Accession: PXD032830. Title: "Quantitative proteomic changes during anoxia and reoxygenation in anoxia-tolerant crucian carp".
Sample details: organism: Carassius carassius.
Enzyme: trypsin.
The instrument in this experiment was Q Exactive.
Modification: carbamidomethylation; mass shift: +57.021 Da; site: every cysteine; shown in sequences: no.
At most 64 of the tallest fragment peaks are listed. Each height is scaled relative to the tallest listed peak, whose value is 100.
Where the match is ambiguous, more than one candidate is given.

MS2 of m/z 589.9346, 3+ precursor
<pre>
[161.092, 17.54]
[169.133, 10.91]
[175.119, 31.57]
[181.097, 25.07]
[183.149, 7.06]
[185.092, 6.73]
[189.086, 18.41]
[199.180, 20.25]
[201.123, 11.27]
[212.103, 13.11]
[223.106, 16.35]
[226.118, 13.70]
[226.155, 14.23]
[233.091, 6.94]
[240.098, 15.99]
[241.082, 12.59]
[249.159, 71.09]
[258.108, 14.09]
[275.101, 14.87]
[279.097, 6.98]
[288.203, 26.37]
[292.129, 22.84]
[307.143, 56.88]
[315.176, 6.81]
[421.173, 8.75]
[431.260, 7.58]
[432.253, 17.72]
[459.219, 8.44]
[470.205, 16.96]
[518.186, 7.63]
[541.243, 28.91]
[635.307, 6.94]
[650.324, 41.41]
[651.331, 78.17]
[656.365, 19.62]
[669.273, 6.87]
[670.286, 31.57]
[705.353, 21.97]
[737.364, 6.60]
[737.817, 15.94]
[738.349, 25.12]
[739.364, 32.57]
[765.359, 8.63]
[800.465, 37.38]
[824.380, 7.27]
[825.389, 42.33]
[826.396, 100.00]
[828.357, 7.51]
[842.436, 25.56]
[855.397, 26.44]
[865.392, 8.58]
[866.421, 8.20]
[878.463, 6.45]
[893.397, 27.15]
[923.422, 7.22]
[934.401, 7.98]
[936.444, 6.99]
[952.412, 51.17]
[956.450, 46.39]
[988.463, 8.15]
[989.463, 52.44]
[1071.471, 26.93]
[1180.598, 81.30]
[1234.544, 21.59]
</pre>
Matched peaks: {"y2 +CK": 307.14, "y3 +Y": 470.21, "y4 +A": 541.24, "y5 +E": 670.29, "y7 +GK": 855.40, "y8 +T": 956.45, "y9 +D": 1071.47, "y10 +Y": 1234.54, "y12-NH3++": 737.82, "b8-H2O": 952.41, "a2": 249.16, "int YQE": 421.17}
Likeliest peptide: IYQEYDTGKEAYCK (0.99)
Mods: only the fixed ones; Precursor error: -0.1 ppm; Cleavages seen: 8 of 13; Neutral mass: 1766.782 Da; Cleavage: one end was not made by the enzyme